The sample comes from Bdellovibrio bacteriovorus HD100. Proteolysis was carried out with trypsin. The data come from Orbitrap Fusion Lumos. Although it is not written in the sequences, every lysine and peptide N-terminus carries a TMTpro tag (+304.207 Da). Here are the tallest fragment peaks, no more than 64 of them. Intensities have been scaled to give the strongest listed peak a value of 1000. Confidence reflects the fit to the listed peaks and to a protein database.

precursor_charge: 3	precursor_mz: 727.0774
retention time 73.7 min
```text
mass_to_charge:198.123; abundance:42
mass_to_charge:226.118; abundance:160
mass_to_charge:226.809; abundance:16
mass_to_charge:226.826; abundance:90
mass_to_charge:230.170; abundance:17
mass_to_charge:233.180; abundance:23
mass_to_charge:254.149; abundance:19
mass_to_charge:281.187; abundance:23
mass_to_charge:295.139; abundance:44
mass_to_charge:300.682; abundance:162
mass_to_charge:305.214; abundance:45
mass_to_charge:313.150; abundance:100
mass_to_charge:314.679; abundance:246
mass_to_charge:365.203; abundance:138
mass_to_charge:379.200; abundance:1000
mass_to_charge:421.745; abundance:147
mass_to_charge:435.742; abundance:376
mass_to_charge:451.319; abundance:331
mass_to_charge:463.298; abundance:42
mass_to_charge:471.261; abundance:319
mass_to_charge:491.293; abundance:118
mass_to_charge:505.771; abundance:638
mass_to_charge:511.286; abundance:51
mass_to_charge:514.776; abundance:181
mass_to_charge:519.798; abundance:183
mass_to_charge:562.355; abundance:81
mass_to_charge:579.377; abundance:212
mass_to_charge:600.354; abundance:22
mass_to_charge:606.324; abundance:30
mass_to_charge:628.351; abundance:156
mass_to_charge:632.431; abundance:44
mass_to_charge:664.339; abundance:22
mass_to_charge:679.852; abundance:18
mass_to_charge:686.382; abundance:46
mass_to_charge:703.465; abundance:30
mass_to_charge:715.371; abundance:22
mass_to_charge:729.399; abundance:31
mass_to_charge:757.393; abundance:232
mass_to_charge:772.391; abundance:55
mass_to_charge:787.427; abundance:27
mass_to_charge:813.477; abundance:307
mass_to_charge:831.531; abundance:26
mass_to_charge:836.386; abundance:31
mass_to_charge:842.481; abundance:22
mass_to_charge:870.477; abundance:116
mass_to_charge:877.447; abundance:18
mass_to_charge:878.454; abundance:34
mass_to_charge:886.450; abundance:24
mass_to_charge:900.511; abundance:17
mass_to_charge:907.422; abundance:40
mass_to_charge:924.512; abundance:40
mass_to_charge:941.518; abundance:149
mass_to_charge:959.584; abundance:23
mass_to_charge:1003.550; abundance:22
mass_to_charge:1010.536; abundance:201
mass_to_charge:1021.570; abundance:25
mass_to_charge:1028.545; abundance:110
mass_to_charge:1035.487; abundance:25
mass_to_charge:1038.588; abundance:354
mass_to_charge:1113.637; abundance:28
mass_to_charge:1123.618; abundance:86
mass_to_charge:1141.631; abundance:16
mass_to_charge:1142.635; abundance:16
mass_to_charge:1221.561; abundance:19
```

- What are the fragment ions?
  y1 (451.32); y2 (579.38); y4 (813.48); y6 (1038.59); y6++ (519.80); b1 (491.29); b2 (628.35); b2++ (314.68); b3 (757.39); b3++ (379.20); b4 (870.48); b4++ (435.74); b5 (941.52); b5++ (471.26); b6 (1028.55); b6++ (514.78); b7 (1141.63); y2-NH3 (562.36); y5-NH3 (924.51); y6-NH3 (1021.57); y6-NH3++ (511.29); b6-H2O (1010.54); b6-H2O++ (505.77); b7-H2O (1123.62); a1 (463.30); a2 (600.35); a3 (729.40); a4 (842.48); a7 (1113.64); int. PQ-CO (198.12); int. PQ (226.12); int. PQS-H2O (295.14); int. PQS (313.15); intact tag (305.21); b7 isotope (1142.64)

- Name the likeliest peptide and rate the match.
  WHEIASIPQSFQK (prob. 0.99)